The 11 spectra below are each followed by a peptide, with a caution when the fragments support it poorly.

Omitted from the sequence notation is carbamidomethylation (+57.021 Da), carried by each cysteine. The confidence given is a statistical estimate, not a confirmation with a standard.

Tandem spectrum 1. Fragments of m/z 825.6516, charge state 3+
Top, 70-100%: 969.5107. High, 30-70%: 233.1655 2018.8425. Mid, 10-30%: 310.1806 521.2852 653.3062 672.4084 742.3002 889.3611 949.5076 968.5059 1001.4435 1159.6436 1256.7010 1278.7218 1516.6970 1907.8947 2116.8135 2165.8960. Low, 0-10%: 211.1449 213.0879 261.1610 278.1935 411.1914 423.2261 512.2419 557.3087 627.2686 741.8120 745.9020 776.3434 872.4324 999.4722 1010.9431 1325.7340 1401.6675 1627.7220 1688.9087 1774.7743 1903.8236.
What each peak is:
  310.18 y2
  512.24 y4
  627.27 y5
  742.30 y6
  889.36 y7
  261.16 b2
  2116.81 y17-H3PO4
  233.17 a2
Potential peptides:
- LFDEEEDS[+79.9663]S[+79.9663]EK[+4.0251]LFDDSDER[+6.0201]: 0.90
Calculated mass: 2473.9333 Da | Neutral mass: 2473.933 Da

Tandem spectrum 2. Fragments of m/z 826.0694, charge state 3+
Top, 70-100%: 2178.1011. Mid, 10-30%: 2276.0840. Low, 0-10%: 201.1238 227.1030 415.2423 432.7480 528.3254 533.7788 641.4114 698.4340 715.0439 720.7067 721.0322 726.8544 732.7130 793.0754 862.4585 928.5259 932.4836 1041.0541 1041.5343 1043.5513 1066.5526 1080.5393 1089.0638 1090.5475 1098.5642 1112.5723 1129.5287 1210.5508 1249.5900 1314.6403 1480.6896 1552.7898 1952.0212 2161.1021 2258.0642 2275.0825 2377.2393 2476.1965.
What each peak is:
  415.24 y3
  528.33 y4
  641.41 y5
  698.43 y6
  928.53 y8
  1043.55 y9
  1210.55 y10
  2276.08 y19
  201.12 b2
  932.48 b8
  1112.57 y10-H3PO4
  1314.64 y12-H3PO4
  862.46 y15-H3PO4++
  1952.02 y17-H3PO4
  2178.10 y19-H3PO4
  2258.06 y19-H2O
  2476.20 precursor
  227.10 internal-PE
Potential peptides:
- SLPELDR[+6.0201]DK[+4.0251]SDS[+79.9663]DTEGLLFSR[+6.0201]: 0.95
Calculated mass: 2475.1871 Da | Neutral mass: 2475.186 Da

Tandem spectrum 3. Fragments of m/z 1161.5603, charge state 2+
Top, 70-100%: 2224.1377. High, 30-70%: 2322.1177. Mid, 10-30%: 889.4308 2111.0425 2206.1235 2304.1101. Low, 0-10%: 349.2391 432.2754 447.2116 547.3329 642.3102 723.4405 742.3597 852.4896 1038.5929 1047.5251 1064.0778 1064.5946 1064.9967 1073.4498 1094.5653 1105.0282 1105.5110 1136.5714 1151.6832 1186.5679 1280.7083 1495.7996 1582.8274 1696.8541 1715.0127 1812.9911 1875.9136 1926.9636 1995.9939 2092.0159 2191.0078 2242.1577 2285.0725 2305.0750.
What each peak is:
  349.24 y3
  1136.57 y9
  1105.03 y19++
  642.31 b6
  1186.57 b11
  432.28 y4-H3PO4
  723.44 y6-H3PO4
  852.49 y7-H3PO4
  1038.59 y9-H3PO4
  1151.68 y10-H3PO4
  1280.71 y11-H3PO4
  1495.80 y13-H3PO4
  1582.83 y14-H3PO4
  889.43 y15-NH3++
  1926.96 y17-H3PO4
  2111.04 y19-H3PO4
  2191.01 y19-H2O
  1875.91 b17-H3PO4
  2322.12 precursor
Potential peptides:
- IPSTENSSQEISVEER[+6.0201]T[+79.9663]PTK[+4.0251]: 0.95
Calculated mass: 2321.1033 Da | Neutral mass: 2321.106 Da

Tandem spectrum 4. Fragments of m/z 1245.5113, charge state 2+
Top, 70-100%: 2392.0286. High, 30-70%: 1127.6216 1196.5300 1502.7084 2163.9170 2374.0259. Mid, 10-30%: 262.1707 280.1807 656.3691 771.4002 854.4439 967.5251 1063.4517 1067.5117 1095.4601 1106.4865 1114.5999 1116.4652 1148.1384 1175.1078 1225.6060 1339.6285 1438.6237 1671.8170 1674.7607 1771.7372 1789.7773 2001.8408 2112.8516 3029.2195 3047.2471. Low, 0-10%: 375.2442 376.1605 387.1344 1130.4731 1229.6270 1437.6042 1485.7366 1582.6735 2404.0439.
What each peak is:
  280.18 y2
  656.37 y5
  771.40 y6
  262.17 y2-H2O
  854.44 y7-H3PO4
  967.53 y8-H3PO4
  1114.60 y9-H3PO4
  1229.63 y10-H3PO4
  1502.71 y13-H3PO4
  1582.67 y13-H2O
  1674.76 y15-H3PO4
  1789.78 y16-H3PO4
  2163.92 y20-H3PO4
  2112.85 b20-H3PO4
  1196.53 precursor-H3PO4++
Potential peptides:
- DLGSTEDGDGTDDFLT[+79.9663]DK[+4.0251]EDEK[+4.0251]: 0.99
Calculated mass: 2489.0094 Da | Neutral mass: 2489.008 Da

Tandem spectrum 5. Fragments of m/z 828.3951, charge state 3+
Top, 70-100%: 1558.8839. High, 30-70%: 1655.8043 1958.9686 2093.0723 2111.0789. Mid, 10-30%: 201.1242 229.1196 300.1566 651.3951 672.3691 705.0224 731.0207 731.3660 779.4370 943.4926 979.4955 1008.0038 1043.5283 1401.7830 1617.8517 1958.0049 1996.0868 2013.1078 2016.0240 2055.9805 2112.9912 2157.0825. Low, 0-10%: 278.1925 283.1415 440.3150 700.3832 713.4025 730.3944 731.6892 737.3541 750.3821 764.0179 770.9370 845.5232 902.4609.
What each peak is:
  440.32 y3
  750.38 y14++
  2055.98 y20
  2112.99 y21
  229.12 b2
  300.16 b3
  1401.78 y14-H3PO4
  1617.85 y16-H3PO4
  902.46 y18-H3PO4++
  1958.00 y20-H3PO4
  979.50 y20-H3PO4++
  1008.00 y21-H3PO4++
  1043.53 y22-H3PO4++
  2157.08 y23-H3PO4
  201.12 a2
  283.14 internal-AGPG
Potential peptides:
- VEAAGPGGESEPTGSGGTLAHT[+79.9663]PR[+6.0201]R[+6.0201]: 0.40
- VEAAGPGGESEPTGS[+79.9663]GGTLAHTPR[+6.0201]R[+6.0201]: 0.25
- VEAAGPGGESEPT[+79.9663]GSGGTLAHTPR[+6.0201]R[+6.0201]: 0.15
- VEAAGPGGESEPTGSGGT[+79.9663]LAHTPR[+6.0201]R[+6.0201]: 0.10
The site of the modification is ambiguous.
Neutral mass: 2482.163 Da

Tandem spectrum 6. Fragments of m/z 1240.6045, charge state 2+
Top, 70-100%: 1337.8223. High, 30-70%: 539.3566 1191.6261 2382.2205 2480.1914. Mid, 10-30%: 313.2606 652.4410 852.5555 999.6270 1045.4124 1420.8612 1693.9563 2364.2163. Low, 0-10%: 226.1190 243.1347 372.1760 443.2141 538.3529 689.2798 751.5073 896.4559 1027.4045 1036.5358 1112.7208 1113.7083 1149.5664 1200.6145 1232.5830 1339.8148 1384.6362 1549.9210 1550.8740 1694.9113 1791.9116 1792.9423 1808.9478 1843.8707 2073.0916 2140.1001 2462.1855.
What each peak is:
  313.26 y2
  539.36 y4
  652.44 y5
  751.51 y6
  852.56 y7
  999.63 y8
  1112.72 y9
  1337.82 y11
  1791.91 y15
  243.13 b2
  372.18 b3
  443.21 b4
  689.28 b6
  1420.86 y12-H3PO4
  1693.96 y15-H3PO4
  2140.10 y19-H3PO4
  1045.41 b10-H3PO4
  1843.87 b17-H3PO4
  1191.63 precursor-H3PO4++
  2480.19 precursor
  226.12 internal-PQ
Potential peptides:
- IEEAMDGSET[+79.9663]PQLFTVLPEK[+4.0251]R[+6.0201]: 0.95
Calculated mass: 2479.1951 Da | Neutral mass: 2479.194 Da

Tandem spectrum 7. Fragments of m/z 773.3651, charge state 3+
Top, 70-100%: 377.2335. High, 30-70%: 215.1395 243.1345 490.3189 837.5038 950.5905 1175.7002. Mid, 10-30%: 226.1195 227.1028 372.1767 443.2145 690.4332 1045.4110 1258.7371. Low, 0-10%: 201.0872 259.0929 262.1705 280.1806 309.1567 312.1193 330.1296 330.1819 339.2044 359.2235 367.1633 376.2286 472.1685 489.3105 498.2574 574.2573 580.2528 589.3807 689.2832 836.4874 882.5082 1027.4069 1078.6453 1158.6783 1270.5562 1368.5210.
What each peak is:
  280.18 y2
  377.23 y3
  490.32 y4
  589.38 y5
  690.43 y6
  837.50 y7
  950.59 y8
  1078.65 y9
  1175.70 y10
  243.13 b2
  372.18 b3
  443.21 b4
  574.26 b5
  689.28 b6
  262.17 y2-H2O
  359.22 y3-H2O
  1158.68 y10-NH3
  1258.74 y11-H3PO4
  1045.41 b10-H3PO4
  215.14 a2
  201.09 internal-EA
  226.12 internal-PQ
  227.10 internal-PE
  259.09 internal-EE
  312.12 internal-EEA-H2O
  330.13 internal-EEA
  339.20 internal-PQL
Potential peptides:
- IEEAMDGSET[+79.9663]PQLFTVLPEK[+4.0251]: 0.65
- IEEAMDGS[+79.9663]ETPQLFTVLPEK[+4.0251]: 0.35
The site of the modification is ambiguous.
Neutral mass: 2317.073 Da

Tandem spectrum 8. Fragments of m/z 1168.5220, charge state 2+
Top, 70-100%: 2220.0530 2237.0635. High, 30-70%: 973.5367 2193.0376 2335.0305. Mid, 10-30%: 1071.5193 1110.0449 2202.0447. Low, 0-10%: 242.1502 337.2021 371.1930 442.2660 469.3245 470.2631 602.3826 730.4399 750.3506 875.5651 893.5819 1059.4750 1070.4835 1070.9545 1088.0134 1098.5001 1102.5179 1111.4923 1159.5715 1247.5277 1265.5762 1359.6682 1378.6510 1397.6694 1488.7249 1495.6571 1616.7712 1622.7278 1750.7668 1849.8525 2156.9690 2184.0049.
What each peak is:
  469.32 y4
  1495.66 y14
  242.15 b3
  371.19 b4
  470.26 b5
  1098.50 b11
  1397.67 y14-H3PO4
  442.27 a5
Potential peptides:
- GLAEVQQDGEAEEGATS[+79.9663]DGEK[+4.0251]K[+4.0251]: 0.70
- GLAEVQQDGEAEEGAT[+79.9663]SDGEK[+4.0251]K[+4.0251]: 0.20
The site of the modification is ambiguous.
Neutral mass: 2335.029 Da

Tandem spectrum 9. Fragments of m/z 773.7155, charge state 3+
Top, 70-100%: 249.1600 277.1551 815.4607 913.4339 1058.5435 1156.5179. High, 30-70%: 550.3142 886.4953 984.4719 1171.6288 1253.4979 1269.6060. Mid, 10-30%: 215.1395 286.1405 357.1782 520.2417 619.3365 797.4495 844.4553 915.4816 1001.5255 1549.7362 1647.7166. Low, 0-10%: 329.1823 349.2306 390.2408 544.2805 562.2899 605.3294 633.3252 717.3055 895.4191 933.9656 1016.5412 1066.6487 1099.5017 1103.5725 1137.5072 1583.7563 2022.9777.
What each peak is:
  349.23 y3
  1253.50 y10
  1647.72 y14
  215.14 b2
  1066.65 b10
  1549.74 y14-H3PO4
Potential peptides:
- TLEPVK[+4.0251]PPTVPNDYM[+15.9949]TS[+79.9663]PAR[+6.0201]: 0.35
- TLEPVK[+4.0251]PPTVPNDYM[+15.9949]T[+79.9663]SPAR[+6.0201]: 0.05
- TLEPVK[+4.0251]PPTVPNDY[+79.9663]M[+15.9949]TSPAR[+6.0201]: 0.05
The site of the modification is ambiguous.
Neutral mass: 2318.125 Da

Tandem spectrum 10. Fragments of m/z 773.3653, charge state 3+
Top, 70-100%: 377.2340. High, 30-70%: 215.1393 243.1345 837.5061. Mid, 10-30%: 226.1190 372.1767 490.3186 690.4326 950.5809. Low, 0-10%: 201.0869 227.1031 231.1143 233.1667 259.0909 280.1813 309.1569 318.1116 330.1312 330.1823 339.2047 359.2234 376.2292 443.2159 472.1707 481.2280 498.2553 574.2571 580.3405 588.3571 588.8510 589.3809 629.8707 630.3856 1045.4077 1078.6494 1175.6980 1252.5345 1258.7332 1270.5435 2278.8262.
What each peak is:
  280.18 y2
  377.23 y3
  490.32 y4
  589.38 y5
  690.43 y6
  837.51 y7
  950.58 y8
  1078.65 y9
  1175.70 y10
  588.36 y10++
  243.13 b2
  372.18 b3
  443.22 b4
  574.26 b5
  359.22 y3-H2O
  1258.73 y11-H3PO4
  629.87 y11-H3PO4++
  1045.41 b10-H3PO4
  1270.54 b12-H3PO4
  215.14 a2
  201.09 internal-EA
  226.12 internal-PQ
  227.10 internal-PE
  259.09 internal-EE
  318.11 internal-AMD
  330.13 internal-EEA
  339.20 internal-PQL
Potential peptides:
- IEEAMDGSET[+79.9663]PQLFTVLPEK[+4.0251]: 0.95
Calculated mass: 2317.0739 Da | Neutral mass: 2317.074 Da

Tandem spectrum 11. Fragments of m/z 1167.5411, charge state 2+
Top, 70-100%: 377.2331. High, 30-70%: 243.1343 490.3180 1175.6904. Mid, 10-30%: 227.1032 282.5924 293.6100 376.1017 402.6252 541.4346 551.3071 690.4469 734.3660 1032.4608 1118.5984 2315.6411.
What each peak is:
  377.23 y3
  490.32 y4
  1175.69 y10
  243.13 b2
  227.10 internal-PE
Potential peptides:
- IEEAM[+15.9949]DGSET[+79.9663]PQLFTVLPEK[+4.0251]: 0.60
- IEEAM[+15.9949]DGS[+79.9663]ETPQLFTVLPEK[+4.0251]: 0.25
The site of the modification is ambiguous.
Neutral mass: 2333.068 Da

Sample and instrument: The sample was sourced from Homo sapiens. The protease here was trypsin. The instrument was Q Exactive HF-X. These are deconvoluted peaks, so an ion of higher charge, the precursor included, can appear at its 1+ m/z.